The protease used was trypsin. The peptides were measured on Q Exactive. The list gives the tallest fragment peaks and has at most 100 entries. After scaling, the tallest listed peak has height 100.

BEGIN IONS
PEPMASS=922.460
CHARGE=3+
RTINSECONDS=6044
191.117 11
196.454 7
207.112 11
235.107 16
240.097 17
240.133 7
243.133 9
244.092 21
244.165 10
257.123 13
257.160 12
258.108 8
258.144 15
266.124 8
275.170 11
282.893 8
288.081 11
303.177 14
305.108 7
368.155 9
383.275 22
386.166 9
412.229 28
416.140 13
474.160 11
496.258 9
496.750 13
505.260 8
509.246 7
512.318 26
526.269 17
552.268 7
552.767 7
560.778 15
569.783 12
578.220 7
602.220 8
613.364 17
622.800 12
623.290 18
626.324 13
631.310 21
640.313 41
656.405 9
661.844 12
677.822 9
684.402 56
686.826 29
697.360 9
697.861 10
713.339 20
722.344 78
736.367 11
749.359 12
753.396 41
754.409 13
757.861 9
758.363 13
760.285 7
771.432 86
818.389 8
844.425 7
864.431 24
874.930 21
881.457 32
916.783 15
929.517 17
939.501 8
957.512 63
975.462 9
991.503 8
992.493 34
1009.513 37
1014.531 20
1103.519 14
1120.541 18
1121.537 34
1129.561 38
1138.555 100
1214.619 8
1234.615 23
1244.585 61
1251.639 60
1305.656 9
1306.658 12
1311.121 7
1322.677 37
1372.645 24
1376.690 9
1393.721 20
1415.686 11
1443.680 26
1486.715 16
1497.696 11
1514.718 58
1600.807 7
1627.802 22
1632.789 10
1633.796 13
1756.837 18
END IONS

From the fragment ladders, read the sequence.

Taking the precursor at m/z 922.460 with its charge of 3+, we get a neutral mass of 2764.358 Da.

y-ion ladder, read starting at the C-terminus, from H2O plus a proton (19.018):
y2 275.170: +256.152 = perhaps K + Q (order unknown)
y3 412.229: +137.059 = H
y4 526.269: +114.040 = N
y5 640.313: +114.044 = N
y6 753.396: +113.083 = L/I
y7 881.457: +128.061 = Q
y8 1009.513: +128.056 = Q
y9 1138.555: +129.042 = E
y10 1251.639: +113.084 = L/I
y11 1322.677: +71.038 = A
y12 1393.721: +71.044 = A
From: last y ion; to: whole peptide (MH+); difference: 1371.64 = an unresolved gap

b ladder as read from the N-terminus, with a proton (1.007) as the base:
b? 383.275: +382.268 = an unresolved gap
b? 512.318: +129.043 = E
b? 613.364: +101.046 = T
b? 684.402: +71.038 = A
b? 771.432: +87.030 = S
b? 957.512: +186.080 = W
b? 1014.531: +57.019 = G
b? 1129.561: +115.030 = D
b? 1244.585: +115.024 = D
b? 1372.645: +128.060 = Q
b? 1443.680: +71.035 = A
b? 1514.718: +71.038 = A
b? 1627.802: +113.084 = L/I
b? 1756.837: +129.035 = E

These steps get as far as {382.268}ETASWGDDQAALEQQLNNH{256.152}, leaving the gaps open. L = Leu or Ile.

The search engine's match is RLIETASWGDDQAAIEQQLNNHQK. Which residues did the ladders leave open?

382.268 = RLI (calculated 382.269)
256.152 = QK (calculated 256.154)
The peptide's calculated mass is 2764.353 Da.

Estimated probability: 0.99
Fragment matches: y_9 at 1138.555 | b_7 at 771.432 | b_13^2 at 722.344 | b_8 at 957.512 | b_11 at 1244.585 | y_10 at 1251.639 | b_14 at 1514.718 | b_6 at 684.402 | y_5 at 640.313 | y_6 at 753.396 | b_10 at 1129.561 | y_11 at 1322.677 | y_8 at 1009.513 | y_9-NH3 at 1121.537 | y_8-NH3 at 992.493 | y_7 at 881.457 | b_12^2 at 686.826 | y_3 at 412.229 | b_13 at 1443.680 | b_4 at 512.318 | b_12 at 1372.645 | y_7-NH3 at 864.431 | y_10-NH3 at 1234.615 | b_15 at 1627.802 | b_3 at 383.275 | internal-DQ at 244.092 | y_12 at 1393.721 | b_13-H2O^2 at 713.339 | b_9 at 1014.531 | b_20^2 at 1120.541 | y_5-NH3 at 623.290 | b_16 at 1756.837 | b_5 at 613.364 | y_4 at 526.269 | a_8 at 929.517 | internal-EQ-H2O at 240.097 | a_14 at 1486.715 | parent-NH3^3 at 916.783 | y_2-NH3 at 258.144 | y_9-H2O^2 at 560.778 | internal-GDDQ at 416.140 | y_8-NH3^2 at 496.750 | b_14^2 isotope at 758.363 | internal-QQ at 257.123 | y_10^2 at 626.324 | b_7-NH3 at 754.409 | y_9^2 at 569.783 | y_2-H2O at 257.160 | y_11-NH3 isotope at 1306.658 | y_11^2 at 661.844 | b_11^2 at 622.800 | b_14-NH3 at 1497.696 | internal-GDD at 288.081 | y_2 at 275.170 | a_13 at 1415.686 | internal-WGDD at 474.160 | y_6-NH3 at 736.367 | y_12^2 isotope at 697.861 | y_11-NH3 at 1305.656 | internal-IE at 243.133 | internal-EQQ-H2O at 368.155 | b_12-H2O^2 at 677.822 | y_12^2 at 697.360 | y_12-NH3 at 1376.690 | internal-EQQ at 386.166 | b_14^2 at 757.861 | a_6 at 656.405 | y_8^2 at 505.260 | b_8-H2O at 939.501 | internal-EQ at 258.108 | internal-HQ at 266.124 | y_4-NH3 at 509.246